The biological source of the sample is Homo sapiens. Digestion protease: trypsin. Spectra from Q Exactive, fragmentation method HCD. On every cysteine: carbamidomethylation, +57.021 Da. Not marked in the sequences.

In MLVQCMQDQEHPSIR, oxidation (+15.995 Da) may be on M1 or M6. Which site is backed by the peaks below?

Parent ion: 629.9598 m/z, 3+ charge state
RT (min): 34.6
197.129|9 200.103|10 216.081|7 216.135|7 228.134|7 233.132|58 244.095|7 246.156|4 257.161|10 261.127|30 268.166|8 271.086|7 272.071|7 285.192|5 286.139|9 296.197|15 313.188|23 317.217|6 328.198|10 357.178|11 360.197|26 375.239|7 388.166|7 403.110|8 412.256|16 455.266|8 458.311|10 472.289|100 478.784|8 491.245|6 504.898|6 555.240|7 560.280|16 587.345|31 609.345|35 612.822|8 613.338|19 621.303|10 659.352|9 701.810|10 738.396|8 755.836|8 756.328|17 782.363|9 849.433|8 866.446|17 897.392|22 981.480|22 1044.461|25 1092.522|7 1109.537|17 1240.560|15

Result: site M1, M(+15.99)LVQCMQDQEHPSIR. The assignment to M1 agrees with b2 at 261.127, b3 at 360.197 and y10 at 1240.560, while the assignment to M6 does not.

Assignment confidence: confident
Fragment assignments: 197.129 b2-CH4SO | 228.134 y4-NH3^2 | 233.132 a2 | 244.095 internal QD | 261.127 b2 | 296.197 b3-CH4SO | 360.197 b3 | 375.239 y3 | 388.166 internal VQC | 455.266 y4-NH3 | 472.289 y4 | 491.245 y8^2 | 609.345 y5 | 738.396 y6 | 755.836 y12-H2O^2 | 756.328 y12-NH3^2 | 849.433 y7-NH3 | 866.446 y7 | 981.480 y8 | 1092.522 y9-NH3 | 1109.537 y9 | 1240.560 y10